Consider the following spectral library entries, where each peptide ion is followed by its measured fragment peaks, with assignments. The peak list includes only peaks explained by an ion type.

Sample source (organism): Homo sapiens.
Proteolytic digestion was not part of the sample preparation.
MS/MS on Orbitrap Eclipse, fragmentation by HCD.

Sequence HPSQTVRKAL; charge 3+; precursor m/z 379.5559
101.071   3% "Q immonium",
110.071   100% "H immonium",
112.087   3% "R-NH3 immonium",
132.102   13% "y1",
157.097   8% "internal PS-CO",
167.082   2% "internal PS-H2O",
173.129   2% "internal TV-CO",
185.092   5% "internal PS",
201.124   2% "internal TV",
203.139   2% "y2",
216.098   2% "internal SQ",
235.119   19% "b2",
450.211   2% "b4",
451.775   4% "y8++",
458.760   2% "b8-H2O++",
470.311   2% "y4-NH3",
485.322   2% "internal TVRK",
487.337   3% "y4",
500.300   8% "y9++",
503.285   6% "b9++",
586.405   6% "y5",
687.453   11% "y6",
798.481   2% "y7-NH3",
815.512   9% "y7",
884.536   3% "y8-H2O",
885.524   3% "y8-NH3",
902.545   23% "y8"
Conf.: firm